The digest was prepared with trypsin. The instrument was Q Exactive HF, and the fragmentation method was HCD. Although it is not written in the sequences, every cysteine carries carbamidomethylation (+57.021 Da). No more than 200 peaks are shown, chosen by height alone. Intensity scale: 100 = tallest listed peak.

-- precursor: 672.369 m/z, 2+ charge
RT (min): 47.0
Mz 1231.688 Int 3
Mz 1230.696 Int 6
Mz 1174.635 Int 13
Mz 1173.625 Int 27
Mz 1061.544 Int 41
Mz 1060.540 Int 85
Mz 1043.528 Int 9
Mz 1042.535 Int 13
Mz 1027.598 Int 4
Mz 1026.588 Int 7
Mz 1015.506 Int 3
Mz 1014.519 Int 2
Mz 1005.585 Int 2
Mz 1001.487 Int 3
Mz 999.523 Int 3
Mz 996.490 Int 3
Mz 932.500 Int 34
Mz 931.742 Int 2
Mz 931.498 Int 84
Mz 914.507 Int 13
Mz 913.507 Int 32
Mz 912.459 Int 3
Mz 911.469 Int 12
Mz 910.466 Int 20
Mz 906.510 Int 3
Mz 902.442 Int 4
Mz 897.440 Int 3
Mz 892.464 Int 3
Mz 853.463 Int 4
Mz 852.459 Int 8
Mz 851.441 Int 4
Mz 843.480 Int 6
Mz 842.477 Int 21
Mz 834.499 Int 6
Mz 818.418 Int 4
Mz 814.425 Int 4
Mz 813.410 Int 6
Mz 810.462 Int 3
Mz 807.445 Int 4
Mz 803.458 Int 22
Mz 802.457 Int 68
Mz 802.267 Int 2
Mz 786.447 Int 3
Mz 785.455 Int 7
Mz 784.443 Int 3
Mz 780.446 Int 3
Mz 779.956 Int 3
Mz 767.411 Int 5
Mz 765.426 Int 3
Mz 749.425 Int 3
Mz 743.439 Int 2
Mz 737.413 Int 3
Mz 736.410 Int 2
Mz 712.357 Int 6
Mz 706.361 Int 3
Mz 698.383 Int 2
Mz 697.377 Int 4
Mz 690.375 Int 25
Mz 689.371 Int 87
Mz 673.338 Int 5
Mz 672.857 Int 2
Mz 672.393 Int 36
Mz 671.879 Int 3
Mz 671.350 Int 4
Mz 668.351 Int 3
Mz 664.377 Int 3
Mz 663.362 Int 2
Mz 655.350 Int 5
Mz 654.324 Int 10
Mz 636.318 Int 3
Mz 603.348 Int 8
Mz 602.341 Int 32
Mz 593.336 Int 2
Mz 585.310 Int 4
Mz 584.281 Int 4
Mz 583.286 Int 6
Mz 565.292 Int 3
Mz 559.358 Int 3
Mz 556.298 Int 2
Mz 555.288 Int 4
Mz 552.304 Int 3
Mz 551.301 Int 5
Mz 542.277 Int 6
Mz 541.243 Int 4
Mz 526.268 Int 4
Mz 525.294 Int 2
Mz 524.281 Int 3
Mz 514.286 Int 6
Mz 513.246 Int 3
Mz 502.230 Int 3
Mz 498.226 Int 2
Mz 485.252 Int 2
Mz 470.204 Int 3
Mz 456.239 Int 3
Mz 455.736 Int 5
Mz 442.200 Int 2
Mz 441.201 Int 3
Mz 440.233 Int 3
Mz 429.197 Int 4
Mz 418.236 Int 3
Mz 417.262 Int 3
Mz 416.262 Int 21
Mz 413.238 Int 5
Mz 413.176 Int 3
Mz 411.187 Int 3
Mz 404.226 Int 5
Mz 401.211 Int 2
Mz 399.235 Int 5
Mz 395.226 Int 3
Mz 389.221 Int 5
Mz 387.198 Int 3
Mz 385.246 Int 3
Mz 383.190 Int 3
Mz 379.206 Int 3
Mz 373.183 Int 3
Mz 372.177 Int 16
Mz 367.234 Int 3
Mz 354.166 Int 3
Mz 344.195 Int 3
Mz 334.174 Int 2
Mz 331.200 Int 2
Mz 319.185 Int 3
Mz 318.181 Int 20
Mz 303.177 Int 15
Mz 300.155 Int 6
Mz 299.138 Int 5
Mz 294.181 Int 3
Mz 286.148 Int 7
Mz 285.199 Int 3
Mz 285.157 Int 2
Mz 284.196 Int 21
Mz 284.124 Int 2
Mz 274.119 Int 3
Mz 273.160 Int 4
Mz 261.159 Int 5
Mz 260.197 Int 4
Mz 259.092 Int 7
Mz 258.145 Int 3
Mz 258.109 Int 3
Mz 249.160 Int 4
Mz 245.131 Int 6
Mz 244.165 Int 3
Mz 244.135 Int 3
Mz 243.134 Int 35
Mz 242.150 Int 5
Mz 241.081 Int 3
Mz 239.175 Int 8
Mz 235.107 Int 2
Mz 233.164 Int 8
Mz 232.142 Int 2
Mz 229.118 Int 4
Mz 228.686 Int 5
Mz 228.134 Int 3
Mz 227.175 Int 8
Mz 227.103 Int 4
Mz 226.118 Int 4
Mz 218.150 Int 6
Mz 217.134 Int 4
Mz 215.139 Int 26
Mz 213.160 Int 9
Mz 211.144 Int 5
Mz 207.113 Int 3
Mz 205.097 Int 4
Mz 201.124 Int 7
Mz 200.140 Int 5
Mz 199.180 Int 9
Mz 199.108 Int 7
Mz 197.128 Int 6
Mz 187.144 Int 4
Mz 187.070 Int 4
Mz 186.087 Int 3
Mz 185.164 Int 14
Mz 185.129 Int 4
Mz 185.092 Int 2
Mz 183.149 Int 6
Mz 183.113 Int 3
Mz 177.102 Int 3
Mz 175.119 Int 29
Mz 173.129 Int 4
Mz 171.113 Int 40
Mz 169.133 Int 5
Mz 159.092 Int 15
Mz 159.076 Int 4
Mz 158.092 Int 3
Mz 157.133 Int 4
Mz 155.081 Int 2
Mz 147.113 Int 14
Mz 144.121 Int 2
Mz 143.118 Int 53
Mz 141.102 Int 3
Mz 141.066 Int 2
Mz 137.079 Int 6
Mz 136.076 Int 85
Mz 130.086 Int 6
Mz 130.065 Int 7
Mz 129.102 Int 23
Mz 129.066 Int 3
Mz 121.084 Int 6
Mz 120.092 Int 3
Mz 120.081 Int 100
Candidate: GLLEELSWLQR [near certain, 99%]
Formula: C61H98N16O18; Monoisotopic mass: 1342.7245 Da; Explained intensity: 51%; Bond coverage: 9 of 10; Neutral mass: 1342.723 Da; Residues whose order the peaks leave open: G1-L2
Annotated peaks:
m/z 689.37: y5
m/z 1060.54: y8
m/z 931.50: y7
m/z 802.46: y6
m/z 143.12: a2
m/z 1061.54: y8 isotope
m/z 171.11: b2
m/z 243.13: int LE
m/z 932.50: y7 isotope
m/z 602.34: y4
m/z 175.12: y1
m/z 1173.63: y9
m/z 215.14: int LE-28
m/z 690.38: y5 isotope
m/z 803.46: y6 isotope
m/z 416.26: y3
m/z 284.20: b3
m/z 910.47: b8-18
m/z 372.18: int LEE
m/z 303.18: y2
m/z 159.09: imm W
m/z 1174.64: y9 isotope
m/z 1042.54: y8-18
m/z 911.47: b8-18 isotope
m/z 199.18: int LL-28
m/z 227.18: int LL
m/z 603.35: y4 isotope
m/z 259.09: int EE
m/z 286.15: y2-17
m/z 201.12: int LS
m/z 542.28: b5
m/z 514.29: a5
m/z 399.24: y3-17
m/z 242.15: int LQ
m/z 413.24: b4
m/z 585.31: y4-17
m/z 173.13: int LS-28
m/z 395.23: b4-18
m/z 385.25: a4
m/z 354.17: int LEE-18
m/z 241.08: int EE-18
m/z 158.09: y1-17
m/z 274.12: int SW
m/z 244.14: int LE isotope
m/z 373.18: int LEE isotope
m/z 183.11: int LS-18
m/z 285.20: b3 isotope
m/z 784.44: y6-18
m/z 417.26: y3 isotope
m/z 144.12: a2 isotope
m/z 663.36: precursor-18(2+)